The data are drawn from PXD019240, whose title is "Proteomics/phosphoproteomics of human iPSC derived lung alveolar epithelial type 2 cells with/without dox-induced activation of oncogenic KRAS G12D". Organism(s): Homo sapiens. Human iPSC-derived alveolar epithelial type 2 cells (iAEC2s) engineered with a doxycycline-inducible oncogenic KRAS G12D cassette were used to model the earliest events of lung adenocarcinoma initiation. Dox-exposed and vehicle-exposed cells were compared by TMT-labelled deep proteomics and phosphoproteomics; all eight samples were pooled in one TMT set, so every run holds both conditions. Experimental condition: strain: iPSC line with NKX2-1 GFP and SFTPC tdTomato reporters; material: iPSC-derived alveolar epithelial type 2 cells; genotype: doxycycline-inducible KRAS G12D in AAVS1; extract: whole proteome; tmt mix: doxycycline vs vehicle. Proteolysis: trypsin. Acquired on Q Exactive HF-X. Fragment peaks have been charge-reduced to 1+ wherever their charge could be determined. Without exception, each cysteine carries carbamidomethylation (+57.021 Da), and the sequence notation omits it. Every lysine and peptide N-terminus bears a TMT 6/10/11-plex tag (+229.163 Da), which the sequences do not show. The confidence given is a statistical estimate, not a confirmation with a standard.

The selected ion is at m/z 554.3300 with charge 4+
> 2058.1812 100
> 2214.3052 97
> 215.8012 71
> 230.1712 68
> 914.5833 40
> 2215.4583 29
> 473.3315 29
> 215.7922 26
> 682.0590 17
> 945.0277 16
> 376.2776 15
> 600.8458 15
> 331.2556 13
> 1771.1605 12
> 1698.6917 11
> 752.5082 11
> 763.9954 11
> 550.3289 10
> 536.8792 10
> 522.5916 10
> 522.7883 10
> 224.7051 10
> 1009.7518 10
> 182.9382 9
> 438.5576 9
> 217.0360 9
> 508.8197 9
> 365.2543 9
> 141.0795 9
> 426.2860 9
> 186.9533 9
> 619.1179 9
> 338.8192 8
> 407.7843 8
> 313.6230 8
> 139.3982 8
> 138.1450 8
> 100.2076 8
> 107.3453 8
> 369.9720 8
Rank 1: AQKQTPMASSPRPK
Probability: 60%
Competing matches: other (confidence 40%)
Peak assignments: 230.1712 = intact tag | 376.2776 = y1+ | 473.3315 = y2+ | 914.5833 = b4+ | 2214.3052 = prec+